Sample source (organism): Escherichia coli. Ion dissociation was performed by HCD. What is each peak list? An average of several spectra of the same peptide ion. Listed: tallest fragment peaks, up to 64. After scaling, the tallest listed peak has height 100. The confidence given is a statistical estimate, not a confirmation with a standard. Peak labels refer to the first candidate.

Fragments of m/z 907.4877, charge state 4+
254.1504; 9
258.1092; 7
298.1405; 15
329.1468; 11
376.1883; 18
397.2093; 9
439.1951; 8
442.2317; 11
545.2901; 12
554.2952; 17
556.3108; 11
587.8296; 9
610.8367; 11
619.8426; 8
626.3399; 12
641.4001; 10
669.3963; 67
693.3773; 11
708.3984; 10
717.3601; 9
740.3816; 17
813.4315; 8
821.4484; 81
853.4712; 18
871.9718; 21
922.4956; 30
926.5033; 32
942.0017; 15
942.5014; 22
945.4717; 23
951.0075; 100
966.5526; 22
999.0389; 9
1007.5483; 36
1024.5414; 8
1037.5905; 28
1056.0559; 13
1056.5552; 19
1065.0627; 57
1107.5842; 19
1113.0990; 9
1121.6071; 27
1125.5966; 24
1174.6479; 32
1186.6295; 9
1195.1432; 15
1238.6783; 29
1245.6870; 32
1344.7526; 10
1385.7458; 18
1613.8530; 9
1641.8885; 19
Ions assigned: y5 626.3399, y6 +N 740.3816, y7 +L 853.4712, y8 +L 966.5526, y9 +A 1037.5905, y10 +H 1174.6479, y10^2 587.8296, y11 +A 1245.6870, y12 +V 1344.7526, y13^2 +A 708.3984, y15 +PE 1641.8885, y15^2 821.4484, y16^2 +T 871.9718, y17^2 +T 922.4956, y18^2 +G 951.0075, y19^2 +I 1007.5483, y20^2 +D 1065.0627, y21^2 +I 1121.6071, y22^2 +F 1195.1432, b5 556.3108, b6 +I 669.3963, b10 1024.5414, b11 +T 1125.5966, b12 +L 1238.6783, b12^2 619.8426, b13 +F 1385.7458, b13^2 693.3773, b15 +ID 1613.8530, y18-18^2 942.0017, y18-17^2 942.5014, y19-17^2 999.0389, y20-18^2 1056.0559, y20-17^2 1056.5552, y21-17^2 1113.0990, y22-17^2 1186.6295, b11-18 1107.5842, b11-18^2 554.2952, b12-18^2 610.8367, a6 641.4001, int EQ 258.1092, int PEA 298.1405, int AEQ 329.1468, int FID 376.1883, int PEAV 397.2093, int AEQI 442.2317
Peptide: KVAEQIPNGSTLFIDIGTTPEAVAHALLNHSNLR (confidence 0.99)
Elemental formula: C160H260N46O50
Calculated mass: 3625.9216 Da
Share of listed intensity explained: 91%
Source protein: Glycerol-3-phosphate regulon repressor (glpR, P0ACL0)
Position in protein: 84-117